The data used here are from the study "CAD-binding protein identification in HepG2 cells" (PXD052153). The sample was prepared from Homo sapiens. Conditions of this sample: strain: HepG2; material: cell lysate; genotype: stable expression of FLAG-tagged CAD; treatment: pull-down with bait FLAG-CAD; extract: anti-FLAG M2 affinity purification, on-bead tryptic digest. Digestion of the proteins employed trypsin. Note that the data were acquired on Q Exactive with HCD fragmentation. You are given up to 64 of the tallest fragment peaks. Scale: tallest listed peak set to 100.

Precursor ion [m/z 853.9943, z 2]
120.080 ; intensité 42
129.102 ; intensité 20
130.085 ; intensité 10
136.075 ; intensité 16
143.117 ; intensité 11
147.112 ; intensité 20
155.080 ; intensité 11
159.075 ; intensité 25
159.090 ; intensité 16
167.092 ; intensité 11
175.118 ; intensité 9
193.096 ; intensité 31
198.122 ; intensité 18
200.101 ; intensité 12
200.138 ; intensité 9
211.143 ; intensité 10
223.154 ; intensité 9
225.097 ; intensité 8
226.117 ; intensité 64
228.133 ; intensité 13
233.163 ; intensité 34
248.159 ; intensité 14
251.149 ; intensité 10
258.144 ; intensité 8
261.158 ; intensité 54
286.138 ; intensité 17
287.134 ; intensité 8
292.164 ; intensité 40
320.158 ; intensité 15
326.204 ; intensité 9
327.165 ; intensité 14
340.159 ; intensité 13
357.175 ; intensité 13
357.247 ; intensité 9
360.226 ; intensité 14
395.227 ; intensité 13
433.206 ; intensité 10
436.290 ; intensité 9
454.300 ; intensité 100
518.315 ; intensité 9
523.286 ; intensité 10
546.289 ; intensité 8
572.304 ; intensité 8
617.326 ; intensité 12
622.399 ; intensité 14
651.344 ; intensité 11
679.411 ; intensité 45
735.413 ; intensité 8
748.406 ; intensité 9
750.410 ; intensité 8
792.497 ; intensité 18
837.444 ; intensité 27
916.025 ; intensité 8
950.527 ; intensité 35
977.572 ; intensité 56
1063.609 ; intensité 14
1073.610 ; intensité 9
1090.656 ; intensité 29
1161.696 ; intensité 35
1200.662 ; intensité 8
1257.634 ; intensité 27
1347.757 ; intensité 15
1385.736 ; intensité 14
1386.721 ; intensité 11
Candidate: LFVE(cam)ALGQIGPAPPLK
Probability: 90%
Elemental formula: C81H131N19O21
Calculated mass: 1705.9767 Da
Precursor mass error: -1.5 ppm
Matched intensity: 55%
Organism: Homo sapiens
Measured neutral mass: 1705.974 Da
Order not fixed by the main ion series: L1-F2, G7-Q8, G10-A12, P14-L15
Peak annotations:
120.080 ; intensité 42 = immonium F
129.102 ; intensité 20 = y1-18
130.085 ; intensité 10 = y1-17
136.075 ; intensité 16 = n/a
143.117 ; intensité 11 = n/a
147.112 ; intensité 20 = y1
155.080 ; intensité 11 = internal-GP
159.075 ; intensité 25 = n/a
159.090 ; intensité 16 = n/a
167.092 ; intensité 11 = n/a
175.118 ; intensité 9 = n/a
193.096 ; intensité 31 = n/a
198.122 ; intensité 18 = n/a
200.101 ; intensité 12 = n/a
200.138 ; intensité 9 = n/a
211.143 ; intensité 10 = internal-PL
223.154 ; intensité 9 = n/a
225.097 ; intensité 8 = n/a
226.117 ; intensité 64 = internal-GPA
228.133 ; intensité 13 = n/a
233.163 ; intensité 34 = a2
248.159 ; intensité 14 = n/a
251.149 ; intensité 10 = n/a
258.144 ; intensité 8 = internal-VE(cam)-28
261.158 ; intensité 54 = b2
286.138 ; intensité 17 = internal-VE(cam)
287.134 ; intensité 8 = n/a
292.164 ; intensité 40 = n/a
320.158 ; intensité 15 = n/a
326.204 ; intensité 9 = n/a
327.165 ; intensité 14 = n/a
340.159 ; intensité 13 = n/a
357.175 ; intensité 13 = internal-VE(cam)A
357.247 ; intensité 9 = y3
360.226 ; intensité 14 = b3
395.227 ; intensité 13 = n/a
433.206 ; intensité 10 = internal-FVE(cam)
436.290 ; intensité 9 = y4-18
454.300 ; intensité 100 = y4
518.315 ; intensité 9 = n/a
523.286 ; intensité 10 = n/a
546.289 ; intensité 8 = b4
572.304 ; intensité 8 = n/a
617.326 ; intensité 12 = b5
622.399 ; intensité 14 = n/a
651.344 ; intensité 11 = n/a
679.411 ; intensité 45 = y7
735.413 ; intensité 8 = n/a
748.406 ; intensité 9 = n/a
750.410 ; intensité 8 = n/a
792.497 ; intensité 18 = y8
837.444 ; intensité 27 = n/a
916.025 ; intensité 8 = n/a
950.527 ; intensité 35 = n/a
977.572 ; intensité 56 = y10
1063.609 ; intensité 14 = n/a
1073.610 ; intensité 9 = n/a
1090.656 ; intensité 29 = y11
1161.696 ; intensité 35 = y12
1200.662 ; intensité 8 = n/a
1257.634 ; intensité 27 = n/a
1347.757 ; intensité 15 = y13
1385.736 ; intensité 14 = n/a
1386.721 ; intensité 11 = n/a